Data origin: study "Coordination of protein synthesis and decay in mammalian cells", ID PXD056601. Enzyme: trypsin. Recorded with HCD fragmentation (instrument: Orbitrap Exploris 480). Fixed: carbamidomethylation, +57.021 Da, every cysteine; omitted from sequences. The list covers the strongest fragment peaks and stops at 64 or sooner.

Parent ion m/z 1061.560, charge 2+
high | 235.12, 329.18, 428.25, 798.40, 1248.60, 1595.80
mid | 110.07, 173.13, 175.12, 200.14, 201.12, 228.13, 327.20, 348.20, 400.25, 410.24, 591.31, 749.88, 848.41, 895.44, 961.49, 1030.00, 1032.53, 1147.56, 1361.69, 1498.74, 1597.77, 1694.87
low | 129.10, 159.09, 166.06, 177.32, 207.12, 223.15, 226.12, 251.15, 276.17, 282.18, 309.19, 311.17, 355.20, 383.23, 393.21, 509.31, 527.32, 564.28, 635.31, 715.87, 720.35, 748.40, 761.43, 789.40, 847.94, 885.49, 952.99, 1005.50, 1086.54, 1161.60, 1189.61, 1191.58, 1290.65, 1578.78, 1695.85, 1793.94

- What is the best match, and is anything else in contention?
  - TVQVVPHITDAIQEWVMR | 0.99

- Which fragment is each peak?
  110.07,imm H
159.09,imm W
173.13,a2
175.12,y1
200.14,internal VQ-CO
201.12,b2
207.12,internal PH-CO
223.15,internal HI-CO
228.13,internal VQ
235.12,internal PH
251.15,internal HI
311.17,b3-H2O
327.20,internal VQV
329.18,b3
348.20,internal PHI
400.25,a4
410.24,b4-H2O
428.25,b4
509.31,b5-H2O
527.32,b5
564.28,internal PHITD
591.31,y4
635.31,internal PHITDA
720.35,y5
749.88,y12^2
761.43,b7
789.40,y13-H2O^2
798.40,y13^2
847.94,y14^2
848.41,y6
952.99,y16-NH3^2
961.49,y7
1032.53,y8
1147.56,y9
1248.60,y10
1361.69,y11
1498.74,y12
1578.78,y13-NH3
1595.80,y13
1694.87,y14
1793.94,y15